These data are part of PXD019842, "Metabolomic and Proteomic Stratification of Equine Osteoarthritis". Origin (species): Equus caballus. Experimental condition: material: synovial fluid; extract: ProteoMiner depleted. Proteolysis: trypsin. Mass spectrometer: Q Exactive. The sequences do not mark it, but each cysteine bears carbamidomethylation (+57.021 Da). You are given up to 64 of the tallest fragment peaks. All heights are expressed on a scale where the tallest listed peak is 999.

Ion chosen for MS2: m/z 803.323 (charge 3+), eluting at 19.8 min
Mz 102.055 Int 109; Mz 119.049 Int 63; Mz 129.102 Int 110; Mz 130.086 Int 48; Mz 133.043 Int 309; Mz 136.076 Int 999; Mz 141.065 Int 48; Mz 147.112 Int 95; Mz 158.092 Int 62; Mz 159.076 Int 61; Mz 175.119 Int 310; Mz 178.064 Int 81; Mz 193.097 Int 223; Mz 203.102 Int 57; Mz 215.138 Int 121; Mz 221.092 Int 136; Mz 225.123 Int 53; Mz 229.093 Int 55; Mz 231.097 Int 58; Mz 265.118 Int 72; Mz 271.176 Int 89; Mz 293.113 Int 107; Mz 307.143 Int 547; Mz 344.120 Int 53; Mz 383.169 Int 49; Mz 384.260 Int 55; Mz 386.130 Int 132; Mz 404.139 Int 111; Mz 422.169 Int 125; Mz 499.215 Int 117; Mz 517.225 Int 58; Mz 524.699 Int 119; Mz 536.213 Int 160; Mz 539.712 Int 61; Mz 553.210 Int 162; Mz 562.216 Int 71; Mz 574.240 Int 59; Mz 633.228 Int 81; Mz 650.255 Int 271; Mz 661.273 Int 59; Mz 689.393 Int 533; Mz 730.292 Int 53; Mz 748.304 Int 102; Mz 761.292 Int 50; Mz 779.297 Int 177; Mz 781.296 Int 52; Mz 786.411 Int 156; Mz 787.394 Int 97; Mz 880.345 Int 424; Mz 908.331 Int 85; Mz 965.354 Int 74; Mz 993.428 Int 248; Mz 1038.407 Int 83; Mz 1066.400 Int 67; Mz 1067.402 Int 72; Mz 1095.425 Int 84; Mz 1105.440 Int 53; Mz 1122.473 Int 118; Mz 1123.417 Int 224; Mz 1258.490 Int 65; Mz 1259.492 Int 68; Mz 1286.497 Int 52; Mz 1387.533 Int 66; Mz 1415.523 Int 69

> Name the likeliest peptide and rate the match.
{"CQRESSCGTGYELTENNDCK": "99%"}

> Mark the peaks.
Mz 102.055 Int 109 imm E; Mz 119.049 Int 63 ?; Mz 129.102 Int 110 y1-H2O; Mz 130.086 Int 48 y1-NH3; Mz 133.043 Int 309 a1; Mz 136.076 Int 999 imm Y; Mz 141.065 Int 48 internal GT-H2O; Mz 147.112 Int 95 y1; Mz 158.092 Int 62 ?; Mz 159.076 Int 61 internal GT; Mz 175.119 Int 310 ?; Mz 178.064 Int 81 ?; Mz 193.097 Int 223 internal GY-CO; Mz 203.102 Int 57 internal TE-CO; Mz 215.138 Int 121 internal LT; Mz 221.092 Int 136 internal GY; Mz 225.123 Int 53 ?; Mz 229.093 Int 55 internal NN; Mz 231.097 Int 58 internal TE; Mz 265.118 Int 72 internal YE-CO; Mz 271.176 Int 89 ?; Mz 293.113 Int 107 internal YE; Mz 307.143 Int 547 y2; Mz 344.120 Int 53 internal NND; Mz 383.169 Int 49 ?; Mz 384.260 Int 55 ?; Mz 386.130 Int 132 ?; Mz 404.139 Int 111 ?; Mz 422.169 Int 125 y3; Mz 499.215 Int 117 ?; Mz 517.225 Int 58 ?; Mz 524.699 Int 119 b9-H2O^2+; Mz 536.213 Int 160 y4; Mz 539.712 Int 61 ?; Mz 553.210 Int 162 b10-H2O^2+; Mz 562.216 Int 71 b10^2+; Mz 574.240 Int 59 b4; Mz 633.228 Int 81 y5-NH3; Mz 650.255 Int 271 y5; Mz 661.273 Int 59 b5; Mz 689.393 Int 533 ?; Mz 730.292 Int 53 b6-H2O; Mz 748.304 Int 102 b6; Mz 761.292 Int 50 y6-H2O; Mz 779.297 Int 177 y6; Mz 781.296 Int 52 ?; Mz 786.411 Int 156 ?; Mz 787.394 Int 97 ?; Mz 880.345 Int 424 y7; Mz 908.331 Int 85 b7; Mz 965.354 Int 74 b8; Mz 993.428 Int 248 y8; Mz 1038.407 Int 83 a9; Mz 1066.400 Int 67 b9; Mz 1067.402 Int 72 b9 M+1; Mz 1095.425 Int 84 a10; Mz 1105.440 Int 53 y9-NH3; Mz 1122.473 Int 118 y9; Mz 1123.417 Int 224 b10; Mz 1258.490 Int 65 a11; Mz 1259.492 Int 68 a11 M+1; Mz 1286.497 Int 52 b11; Mz 1387.533 Int 66 a12; Mz 1415.523 Int 69 b12